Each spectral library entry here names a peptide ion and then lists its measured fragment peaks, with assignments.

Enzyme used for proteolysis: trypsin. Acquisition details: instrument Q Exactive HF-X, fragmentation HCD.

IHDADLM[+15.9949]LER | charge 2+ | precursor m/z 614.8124
102.057;4 "Imm-E"
110.073;54 "Imm-H"
129.104;15
130.067;4
136.078;14
147.115;11
166.064;72
170.062;10
175.122;15 "y1"
178.136;7
223.159;27 "a2"
228.138;4
234.127;36
235.123;27
251.154;94 "b2"
253.097;27 "int(HD)"
256.133;4
289.138;5
300.927;5
306.161;5
310.180;9
327.210;6
337.192;12
344.146;5
355.203;11
356.198;15
366.182;23 "b3"
370.176;5
385.141;5
386.143;10
389.187;10
437.220;4 "b4"
440.293;5
450.279;8
457.193;6
468.292;6
469.236;5
471.235;6
499.231;10
526.270;46 "y9-64^2+"
549.264;6 "y9-18^2+"
552.242;5 "b5"
558.269;100 "y9^2+"
565.794;15
570.785;9
571.278;6
582.812;19 "parent-64^2+"
597.284;6
605.321;5
605.810;5 "parent-18^2+"
635.340;5
677.373;14 "y5"
728.406;5 "y6-64"
759.419;6
792.402;9 "y6"
794.396;6
799.443;15 "y7-64"
863.439;21 "y7"
914.471;66 "y8-64"
922.488;6
960.459;4 "y8-18"
978.470;81 "y8"
992.516;4
993.528;13
P(correct): 0.99

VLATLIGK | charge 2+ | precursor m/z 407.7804
101.073;5
110.073;4
117.068;4
120.083;100
129.104;15 "y1-18"
130.088;11 "y1-17"
136.078;27
145.063;5
147.115;23 "y1"
157.136;5
158.095;3
159.094;5
170.063;6
175.121;17
185.168;56 "a2"
187.147;47
197.132;8
201.126;3
204.137;15 "y2"
213.163;18 "b2"
215.142;13
218.153;7
233.168;57
235.111;5
242.190;4
244.169;8
249.163;17
260.200;6
261.163;7
268.169;19 "int(LAT-18)"
277.122;4
284.175;6
286.181;10 "int(LAT)"
317.223;15 "y3"
365.224;7
371.279;3
375.256;3
381.256;4
382.182;7
388.261;3
393.254;4
399.266;6 "parent-17^2+"
405.215;9
430.308;5 "y4"
454.307;3
501.346;4
522.300;5
528.291;4
531.359;8 "y5"
535.276;5
536.263;4
552.286;45
553.289;83
565.263;4
572.385;7
584.385;4 "y6-18"
599.326;20
602.396;46 "y6"
665.370;4
666.373;12
669.369;3
715.482;14 "y7"
726.394;4
832.447;6
P(correct): 0.99

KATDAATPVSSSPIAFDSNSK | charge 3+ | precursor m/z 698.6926
120.083;15 "Imm-F"
129.104;21 "y1-18"
136.078;13
143.120;14
147.115;16 "y1"
157.063;9
169.136;15 "int(PV-28)"
171.116;6
183.152;32 "int(PI-28)"
187.147;6
197.131;11 "int(PV)"
204.137;7
211.147;17 "int(PI)"
244.097;6
244.169;16
260.201;21
266.153;8
282.186;8 "int(PIA)"
284.164;14 "b3-17"
293.117;27
335.177;7
356.690;7
369.698;29 "b8-18^2+"
378.703;16 "b8^2+"
407.271;40
414.241;7
428.239;16 "b9^2+"
435.227;18 "y4"
440.187;59
462.749;7 "b10-18^2+"
471.755;12 "b10^2+"
489.755;52 "y9^2+"
497.259;8
506.265;6 "b11-18^2+"
525.279;11
538.270;10
540.782;6
541.279;7
549.786;5 "b12-18^2+"
550.255;18 "y5"
553.274;11
558.297;11 "b6"
609.312;12
641.336;33 "b7-18"
645.337;10
645.838;24
651.354;7
659.345;70 "b7"
680.318;7
681.371;6
711.839;12
768.364;73 "y7"
818.907;10
855.470;27 "b9"
881.449;21 "y8"
942.503;11 "b10"
978.503;100 "y9"
1011.527;9 "b11-18"
1065.535;10 "y10"
1098.559;11 "b12-18"
1116.570;15 "b12"
1152.570;7 "y11"
1217.626;8
1239.609;14 "y12"
P(correct): 0.99